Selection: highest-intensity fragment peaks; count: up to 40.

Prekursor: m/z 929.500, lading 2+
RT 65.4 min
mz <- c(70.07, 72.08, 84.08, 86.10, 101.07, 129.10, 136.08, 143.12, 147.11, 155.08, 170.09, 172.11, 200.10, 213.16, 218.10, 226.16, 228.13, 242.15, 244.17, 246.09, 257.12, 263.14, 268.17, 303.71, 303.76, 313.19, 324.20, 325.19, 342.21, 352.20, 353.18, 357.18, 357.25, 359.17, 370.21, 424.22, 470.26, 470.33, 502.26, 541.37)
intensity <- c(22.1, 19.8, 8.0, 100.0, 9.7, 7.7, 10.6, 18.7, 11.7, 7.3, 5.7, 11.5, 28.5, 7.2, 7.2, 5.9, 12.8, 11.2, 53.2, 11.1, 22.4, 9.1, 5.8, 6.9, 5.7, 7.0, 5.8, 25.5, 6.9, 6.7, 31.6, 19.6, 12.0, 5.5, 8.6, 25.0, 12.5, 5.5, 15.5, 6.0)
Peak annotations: {"y1 +K": 147.11, "y2 +P": 244.17, "y3 +L": 357.25, "y4 +L": 470.33, "y5 +A": 541.37, "b2 +QA": 200.10, "b3 +G": 257.12, "b4 +L": 370.21, "y1-H2O": 129.10, "y2-H2O": 226.16, "b4-H2O": 352.20, "b4-NH3": 353.18, "b5-NH3": 424.22, "a1": 101.07, "a2": 172.11, "a4": 342.21, "internal IV": 213.16, "internal AGL": 242.15, "internal AGLA": 313.19, "P immonium": 70.07, "V immonium": 72.08, "K-NH3 immonium": 84.08, "L/I immonium": 86.10, "Y immonium": 136.08}
ID: QAGLAYEDEAGIVALLPK - very likely
Modified residues: none | Organism: Fructobacillus tropaeoli | Measured neutral mass: 1856.985 Da

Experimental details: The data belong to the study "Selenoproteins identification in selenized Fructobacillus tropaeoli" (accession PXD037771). The sample under study is from Fructobacillus tropaeoli. Sample details: strain: CRL 2034; material: cell-free extract; medium: MRSf; time: 24 h growth; extract: size-exclusion chromatography selenium peak fraction, trypsin digest. Peptides were produced with trypsin as the protease. MS instrument: Q Exactive HF | fragmentation: HCD.